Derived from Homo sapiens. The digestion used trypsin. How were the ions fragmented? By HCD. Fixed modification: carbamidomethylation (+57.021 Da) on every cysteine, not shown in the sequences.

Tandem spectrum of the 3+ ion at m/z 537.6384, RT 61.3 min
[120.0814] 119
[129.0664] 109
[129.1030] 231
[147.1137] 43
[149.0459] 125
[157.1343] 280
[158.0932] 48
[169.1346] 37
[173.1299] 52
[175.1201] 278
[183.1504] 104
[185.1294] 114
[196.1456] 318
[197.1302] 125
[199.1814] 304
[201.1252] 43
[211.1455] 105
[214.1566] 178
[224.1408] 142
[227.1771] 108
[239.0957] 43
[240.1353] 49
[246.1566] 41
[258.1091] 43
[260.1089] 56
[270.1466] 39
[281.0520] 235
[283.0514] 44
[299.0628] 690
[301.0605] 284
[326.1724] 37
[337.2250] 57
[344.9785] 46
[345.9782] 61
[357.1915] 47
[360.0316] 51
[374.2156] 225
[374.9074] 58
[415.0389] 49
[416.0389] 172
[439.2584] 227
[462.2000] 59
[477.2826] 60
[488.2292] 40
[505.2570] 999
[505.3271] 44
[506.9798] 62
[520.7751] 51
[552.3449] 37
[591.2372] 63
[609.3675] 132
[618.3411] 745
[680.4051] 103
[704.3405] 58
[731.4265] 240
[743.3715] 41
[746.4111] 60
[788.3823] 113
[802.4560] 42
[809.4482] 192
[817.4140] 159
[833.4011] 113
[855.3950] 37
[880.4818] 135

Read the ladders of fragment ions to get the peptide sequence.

Precursor at m/z 537.6384 and 3+, hence neutral mass 1609.893 Da.

Starting from water plus a proton (19.018), the y series reads from the C-terminus:
y1 175.1201: +156.1023 = R
y2 246.1566: +71.0365 = A
y3 374.2156: +128.0590 = Q
y4 505.2570: +131.0414 = M
y5 618.3411: +113.0841 = L/I
y6 731.4265: +113.0854 = L/I
y7 802.4560: +71.0295 = A
From the final y ion to the full peptide (MH+): 808.44 = a gap of unknown composition

b ions, from the N-terminus, starting at a proton (1.007):
b2 211.1455: +210.1382 = tentatively L/I + P, order unknown
b4 439.2584: +228.1129 = tentatively D + L/I, or E + V, or M + P, order unknown
b5 552.3449: +113.0865 = L/I
b6 609.3675: +57.0226 = G
b7 680.4051: +71.0376 = A
b8 809.4482: +129.0431 = E
b9 880.4818: +71.0336 = A

These singly charged ions give only part of the sequence: {210.1382}{228.1129}LGAEALLMQAR. Mass does not tell L from I, so L stands for either.

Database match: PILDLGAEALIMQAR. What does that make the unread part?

210.1382 = PI (calculated 210.137)
228.1129 = LD (calculated 228.111)
Calculated mass 1609.886 Da; observed 1609.893 Da.

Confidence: 99%
Assigned peaks:
505.2570 → y4
618.3411 → y5
199.1814 → int. IL-CO
157.1343 → int. AL-CO
175.1201 → y1
731.4265 → y6
439.2584 → b4
374.2156 → y3
809.4482 → b8
880.4818 → b9
609.3675 → b6
185.1294 → int. AL
129.0664 → int. GA
227.1771 → int. IL
211.1455 → b2
183.1504 → a2
680.4051 → b7
260.1089 → int. MQ
158.0932 → y1-NH3
357.1915 → y3-NH3
258.1091 → int. GAE
802.4560 → y7
246.1566 → y2
488.2292 → y4-NH3
552.3449 → b5